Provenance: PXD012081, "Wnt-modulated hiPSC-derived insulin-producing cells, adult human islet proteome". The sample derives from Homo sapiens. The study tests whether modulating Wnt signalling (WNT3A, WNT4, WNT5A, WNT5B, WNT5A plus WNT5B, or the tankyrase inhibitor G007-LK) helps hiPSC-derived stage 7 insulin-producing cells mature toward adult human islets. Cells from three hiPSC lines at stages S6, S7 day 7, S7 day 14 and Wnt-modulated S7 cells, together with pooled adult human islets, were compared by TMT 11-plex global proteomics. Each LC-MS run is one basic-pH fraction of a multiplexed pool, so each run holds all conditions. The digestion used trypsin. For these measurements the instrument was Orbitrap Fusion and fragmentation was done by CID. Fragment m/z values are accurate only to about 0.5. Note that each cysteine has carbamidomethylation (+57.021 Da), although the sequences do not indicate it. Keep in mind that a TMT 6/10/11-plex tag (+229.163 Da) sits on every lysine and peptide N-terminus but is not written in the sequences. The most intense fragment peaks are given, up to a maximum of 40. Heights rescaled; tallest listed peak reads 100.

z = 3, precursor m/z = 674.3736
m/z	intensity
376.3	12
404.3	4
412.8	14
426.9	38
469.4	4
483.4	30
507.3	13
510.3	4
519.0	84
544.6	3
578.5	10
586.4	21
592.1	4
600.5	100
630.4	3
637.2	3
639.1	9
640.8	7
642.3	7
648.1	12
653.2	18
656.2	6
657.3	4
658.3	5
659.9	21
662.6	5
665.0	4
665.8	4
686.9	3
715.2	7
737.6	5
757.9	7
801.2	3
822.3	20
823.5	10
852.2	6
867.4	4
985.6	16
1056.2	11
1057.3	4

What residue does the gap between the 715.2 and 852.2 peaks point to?
Taking the difference yields 137.0, in agreement with histidine (H), residue mass 137.1.

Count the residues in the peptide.
14 residues long.

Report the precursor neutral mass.
2020.099 Da, the result of (m/z minus 1.00728) times 3.

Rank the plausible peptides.
QVSNGHIAYFPAMK (high)

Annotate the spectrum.
376.3 [y1], 507.3 [y2], 578.5 [y3], 822.3 [y5], 985.6 [y6], 715.2 [b5], 852.2 [b6], 426.9 [b6^2], 483.4 [b7^2], 519.0 [b8^2], 600.5 [b9^2], 757.9 [b12^2], 823.5 [b13^2 or y13-H2O^2]